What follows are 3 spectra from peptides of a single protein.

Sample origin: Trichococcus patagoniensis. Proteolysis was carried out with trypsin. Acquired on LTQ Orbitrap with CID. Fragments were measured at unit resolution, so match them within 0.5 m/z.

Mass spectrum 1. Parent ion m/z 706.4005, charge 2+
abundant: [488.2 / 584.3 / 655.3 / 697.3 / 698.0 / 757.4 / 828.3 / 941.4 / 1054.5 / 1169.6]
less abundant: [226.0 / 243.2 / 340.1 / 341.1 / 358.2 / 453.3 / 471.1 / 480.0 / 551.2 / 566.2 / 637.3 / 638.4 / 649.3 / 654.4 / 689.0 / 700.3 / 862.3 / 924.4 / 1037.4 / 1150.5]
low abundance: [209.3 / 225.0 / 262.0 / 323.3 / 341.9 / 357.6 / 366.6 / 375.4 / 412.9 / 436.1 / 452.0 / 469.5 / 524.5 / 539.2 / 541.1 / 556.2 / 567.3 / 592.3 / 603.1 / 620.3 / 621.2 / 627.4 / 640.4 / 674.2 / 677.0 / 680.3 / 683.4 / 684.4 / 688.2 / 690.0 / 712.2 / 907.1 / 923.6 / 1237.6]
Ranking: {"NKDLLAGPDILSR": 0.99}
Interpreted peaks: 225.0 (b_2-H2O), 226.0 (b_2-NH3), 243.2 (b_2), 262.0 (y_2), 340.1 (b_3-H2O), 358.2 (b_3 or y_3-NH3), 471.1 (b_4), 488.2 (y_4), 556.2 (a_5), 566.2 (b_5-H2O), 584.3 (b_5), 603.1 (y_5), 637.3 (b_6-H2O), 649.3 (y_12²⁺), 655.3 (b_6), 697.3 (parent-H2O²⁺), 700.3 (y_6), 712.2 (b_7), 757.4 (y_7), 828.3 (y_8), 924.4 (b_9), 941.4 (y_9), 1054.5 (y_10), 1150.5 (b_11), 1169.6 (y_11), 1237.6 (b_12)

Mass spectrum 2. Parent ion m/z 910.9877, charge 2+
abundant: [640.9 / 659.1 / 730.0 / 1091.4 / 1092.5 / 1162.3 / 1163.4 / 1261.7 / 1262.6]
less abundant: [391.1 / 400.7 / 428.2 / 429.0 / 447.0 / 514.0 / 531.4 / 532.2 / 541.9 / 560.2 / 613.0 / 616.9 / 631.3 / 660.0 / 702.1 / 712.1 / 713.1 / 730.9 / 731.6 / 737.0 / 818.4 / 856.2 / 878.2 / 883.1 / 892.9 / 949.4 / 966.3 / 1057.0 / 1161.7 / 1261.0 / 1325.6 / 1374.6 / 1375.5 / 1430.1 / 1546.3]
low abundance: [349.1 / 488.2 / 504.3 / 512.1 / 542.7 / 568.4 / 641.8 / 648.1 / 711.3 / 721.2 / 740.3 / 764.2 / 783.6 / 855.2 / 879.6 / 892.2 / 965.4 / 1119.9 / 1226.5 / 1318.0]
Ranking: {"ELGFIVAPDDLFIDTR": 0.90}
Interpreted peaks: 391.1 (y_3), 447.0 (b_4), 504.3 (y_4), 532.2 (a_5), 541.9 (b_5-H2O), 560.2 (b_5), 631.3 (a_6 or y_11²⁺), 659.1 (b_6), 660.0 (b_6 13C), 712.1 (b_7-H2O), 713.1 (b_7-H2O 13C), 730.0 (b_7), 730.9 (b_7 13C), 764.2 (y_6), 1091.4 (y_9), 1092.5 (y_9 13C), 1162.3 (y_10), 1163.4 (y_10 13C), 1261.7 (y_11), 1262.6 (y_11 13C), 1374.6 (y_12), 1375.5 (y_12 13C)

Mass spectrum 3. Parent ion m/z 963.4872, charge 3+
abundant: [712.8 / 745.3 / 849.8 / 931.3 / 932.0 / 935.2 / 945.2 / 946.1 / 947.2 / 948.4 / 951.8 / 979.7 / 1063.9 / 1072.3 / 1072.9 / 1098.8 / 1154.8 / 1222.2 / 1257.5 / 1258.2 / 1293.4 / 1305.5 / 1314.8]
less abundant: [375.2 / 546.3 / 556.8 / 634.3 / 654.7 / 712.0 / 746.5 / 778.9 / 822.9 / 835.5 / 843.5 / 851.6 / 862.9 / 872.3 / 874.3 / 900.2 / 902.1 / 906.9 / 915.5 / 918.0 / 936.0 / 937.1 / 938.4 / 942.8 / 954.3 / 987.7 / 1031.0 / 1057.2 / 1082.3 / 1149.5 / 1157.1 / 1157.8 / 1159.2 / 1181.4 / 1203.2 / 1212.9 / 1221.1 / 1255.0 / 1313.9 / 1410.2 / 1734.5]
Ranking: {"ELNSLPADKVLIMC(cam)TGSQGEPMAALSR": 0.99}
Interpreted peaks: 375.2 (y_3), 712.8 (b_13²⁺), 745.3 (y_7), 746.5 (y_7 13C), 843.5 (b_15²⁺), 862.9 (b_16-H2O²⁺), 872.3 (b_16²⁺), 874.3 (y_8), 915.5 (b_17²⁺), 931.3 (y_9), 951.8 (y_18-H2O²⁺), 979.7 (b_18²⁺), 1072.3 (b_20²⁺), 1082.3 (y_20²⁺), 1203.2 (y_12), 1222.2 (b_23²⁺), 1257.5 (b_24²⁺ or y_24-H2O²⁺), 1293.4 (b_12), 1313.9 (b_25²⁺)

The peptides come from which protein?
Ribonuclease J (rnj, A0A2T5IRA8).

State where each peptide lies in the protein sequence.
ELGFIVAPDDLFIDTR (270-285), ELNSLPADKVLIMCTGSQGEPMAALSR (286-312), NKDLLAGPDILSR (479-491).

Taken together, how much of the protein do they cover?
A total of 56 of 558 residues (10%).